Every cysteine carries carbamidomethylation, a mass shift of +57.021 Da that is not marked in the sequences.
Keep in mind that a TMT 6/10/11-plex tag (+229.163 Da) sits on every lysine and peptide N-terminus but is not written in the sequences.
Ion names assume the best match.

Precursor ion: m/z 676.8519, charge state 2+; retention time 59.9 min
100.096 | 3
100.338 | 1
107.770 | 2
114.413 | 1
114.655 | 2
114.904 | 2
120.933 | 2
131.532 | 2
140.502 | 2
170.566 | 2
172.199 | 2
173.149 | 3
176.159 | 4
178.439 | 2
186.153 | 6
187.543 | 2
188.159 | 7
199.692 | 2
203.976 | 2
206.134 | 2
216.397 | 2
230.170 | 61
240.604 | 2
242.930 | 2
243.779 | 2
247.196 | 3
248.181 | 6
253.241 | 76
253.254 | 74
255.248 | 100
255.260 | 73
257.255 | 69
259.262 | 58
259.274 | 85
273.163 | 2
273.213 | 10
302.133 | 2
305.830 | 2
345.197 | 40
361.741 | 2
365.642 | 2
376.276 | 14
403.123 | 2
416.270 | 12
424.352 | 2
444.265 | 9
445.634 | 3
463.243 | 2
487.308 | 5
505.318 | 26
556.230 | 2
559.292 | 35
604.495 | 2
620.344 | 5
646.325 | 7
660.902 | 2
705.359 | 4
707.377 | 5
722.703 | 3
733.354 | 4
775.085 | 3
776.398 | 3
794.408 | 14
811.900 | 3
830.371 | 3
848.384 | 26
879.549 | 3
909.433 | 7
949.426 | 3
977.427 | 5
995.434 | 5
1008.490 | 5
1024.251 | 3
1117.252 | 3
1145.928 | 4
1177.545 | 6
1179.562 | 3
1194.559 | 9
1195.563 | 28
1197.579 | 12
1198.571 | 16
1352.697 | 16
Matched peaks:
- tag ion, 230.170
- VDS internal, 302.133
- b1+, 345.197
- y1+, 376.276
- a2+, 416.270
- b2+, 444.265
- y2-H2O+, 487.308
- y2+, 505.318
- b3+, 559.292
- y3+, 620.344
- b4+, 646.325
- a5+, 705.359
- y4+, 707.377
- b5+, 733.354
- y5-H2O+, 776.398
- y5+, 794.408
- b6-H2O+, 830.371
- b6+, 848.384
- y6+, 909.433
- a7+, 949.426
- b7+, 977.427
- precursor+, 1352.697
Best match: DVDSSDEK, probability 99%
PTMs: only the fixed ones; Formula: C50[13C]8H95N11[15N]2O23; Precursor error: +1.4 ppm; Matched intensity: 29%; Protein match: Vitellogenin (MGAL_10B083961, A0A8B6F3S5); Protein positions: 2000-2007

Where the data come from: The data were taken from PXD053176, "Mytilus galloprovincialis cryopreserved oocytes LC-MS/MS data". The sample comes from Mytilus galloprovincialis. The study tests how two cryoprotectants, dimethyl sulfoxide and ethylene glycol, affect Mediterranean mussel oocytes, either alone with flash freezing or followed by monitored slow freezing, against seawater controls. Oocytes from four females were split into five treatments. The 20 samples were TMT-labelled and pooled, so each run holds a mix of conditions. Experimental condition: material: oocytes; multiplexed conditions: seawater control, DMSO 1.5 M, ethylene glycol 1.5 M, each cryoprotectant with flash freezing or monitored slow freezing; fraction: 7. The digestion used trypsin. Measurements were performed with LTQ Orbitrap Elite as the instrument.